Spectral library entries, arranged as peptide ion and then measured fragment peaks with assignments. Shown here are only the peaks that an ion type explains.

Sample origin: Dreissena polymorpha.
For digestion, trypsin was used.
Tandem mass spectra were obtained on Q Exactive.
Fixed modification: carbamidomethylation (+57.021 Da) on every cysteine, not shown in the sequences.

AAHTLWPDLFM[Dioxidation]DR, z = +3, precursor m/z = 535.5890
	mz[120.081] = 755 [imm(F)]
	mz[158.092] = 43 [y1-NH3]
	mz[159.092] = 715 [imm(W)]
	mz[175.119] = 687 [y1]
	mz[185.091] = 196 [internal-PD-CO]
	mz[213.086] = 696 [internal-PD]
	mz[215.139] = 48 [internal-TL]
	mz[221.102] = 73 [internal-HT-H2O]
	mz[239.115] = 147 [internal-HT]
	mz[262.129] = 73 [b3-H2O]
	mz[273.119] = 60 [y2-NH3]
	mz[280.139] = 174 [b3]
	mz[290.144] = 50 [y2]
	mz[311.103] = 61 [internal-FM[Dioxidation]]
	mz[340.677] = 50 [b6^2+]
	mz[363.177] = 359 [b4-H2O]
	mz[381.187] = 401 [b4]
	mz[436.148] = 137 [y3-NH3]
	mz[453.176] = 424 [y3]
	mz[463.207] = 45 [y7^2+]
	mz[466.275] = 77 [a5]
	mz[476.261] = 453 [b5-H2O]
	mz[494.273] = 436 [b5]
	mz[583.215] = 45 [y4-NH3]
	mz[600.246] = 999 [y4]
	mz[652.356] = 126 [a6]
	mz[662.342] = 133 [b6-H2O]
	mz[680.347] = 254 [b6]
	mz[713.328] = 873 [y5]
	mz[810.342] = 62 [y6-H2O]
	mz[828.354] = 803 [y6]
	mz[864.429] = 53 [a8]
	mz[892.432] = 53 [b8]
	mz[907.399] = 130 [y7-H2O]
	mz[925.413] = 309 [y7]
Match confidence: high